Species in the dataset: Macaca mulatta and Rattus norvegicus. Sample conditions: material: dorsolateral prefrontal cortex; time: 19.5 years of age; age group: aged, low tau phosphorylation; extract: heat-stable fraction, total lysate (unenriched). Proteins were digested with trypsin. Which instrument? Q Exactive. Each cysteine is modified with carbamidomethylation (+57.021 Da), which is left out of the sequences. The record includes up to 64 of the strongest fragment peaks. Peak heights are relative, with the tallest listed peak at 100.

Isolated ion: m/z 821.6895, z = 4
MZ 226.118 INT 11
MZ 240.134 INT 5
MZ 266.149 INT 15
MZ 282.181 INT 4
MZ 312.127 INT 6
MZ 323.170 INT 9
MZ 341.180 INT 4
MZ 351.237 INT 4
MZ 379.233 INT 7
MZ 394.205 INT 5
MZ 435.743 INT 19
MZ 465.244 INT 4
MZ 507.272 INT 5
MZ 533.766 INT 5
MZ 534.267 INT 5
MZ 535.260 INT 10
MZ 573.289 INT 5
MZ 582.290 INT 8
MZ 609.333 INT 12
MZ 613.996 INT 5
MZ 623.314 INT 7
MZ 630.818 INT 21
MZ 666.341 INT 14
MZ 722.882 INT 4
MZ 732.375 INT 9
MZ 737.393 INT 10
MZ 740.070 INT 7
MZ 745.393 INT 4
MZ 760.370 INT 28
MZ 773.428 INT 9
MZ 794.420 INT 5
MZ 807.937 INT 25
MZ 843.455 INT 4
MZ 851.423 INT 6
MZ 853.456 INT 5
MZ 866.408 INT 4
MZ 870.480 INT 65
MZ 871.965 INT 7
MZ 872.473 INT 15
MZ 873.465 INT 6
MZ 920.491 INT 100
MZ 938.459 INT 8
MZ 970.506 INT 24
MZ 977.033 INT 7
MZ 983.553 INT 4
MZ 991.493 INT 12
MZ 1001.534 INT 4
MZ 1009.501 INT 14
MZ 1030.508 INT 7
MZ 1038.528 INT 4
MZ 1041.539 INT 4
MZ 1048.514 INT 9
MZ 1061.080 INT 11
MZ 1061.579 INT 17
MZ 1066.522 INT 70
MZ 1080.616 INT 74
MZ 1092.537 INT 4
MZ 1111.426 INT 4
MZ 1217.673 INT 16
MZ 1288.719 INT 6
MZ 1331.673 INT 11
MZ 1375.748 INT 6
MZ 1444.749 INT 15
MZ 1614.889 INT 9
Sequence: SLSALHGAGGSAGPPALPGAPAASAHPLPPGPLFSR - 99%
Modified residues: none
Molecular formula: C148H231N43O42
Theoretical neutral mass: 3282.7262 Da
Mass error: +0.8 ppm
Explained intensity: 86%
Bond coverage: 22 of 35
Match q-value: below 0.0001
Source protein: Neuronal pentraxin receptor (NPTXR, H9FS44)
Protein's organism: Macaca mulatta
Observed mass: 3282.729 Da
Stretches of unproven order: S1-H6, P21-A23, P30-R36
Fragment ions:
773.428,y7
870.480,y8
435.743,y8²⁺
983.553,y9
1080.616,y10
1217.673,y11
1288.719,y12
1375.748,y13
1614.889,y16
807.937,y16²⁺
843.455,y17²⁺
871.965,y18²⁺
920.491,y19²⁺
613.996,y19³⁺
977.033,y20²⁺
1061.080,y22²⁺
740.070,y23³⁺
873.465,y29³⁺
609.333,b6
737.393,b8
794.420,b9
851.423,b10
938.459,b11
1009.501,b12
1066.522,b13
533.766,b13²⁺
582.290,b14²⁺
630.818,b15²⁺
1331.673,b16
666.341,b16²⁺
1444.749,b17
722.882,b17²⁺
853.456,y8-NH3
341.180,b4-H2O
991.493,b12-H2O
1048.514,b13-H2O
573.289,b14-H2O²⁺
1038.528,a13
226.118,AGP internal
240.134,APA internal
266.149,PPA internal
282.181,PAL internal
323.170,AGPP internal
379.233,PPAL internal
394.205,PGAPA internal
465.244,PGAPAA internal
535.260,PAASAH internal
534.267,b13²⁺ isotope
872.473,y18²⁺ isotope
1061.579,y22²⁺ isotope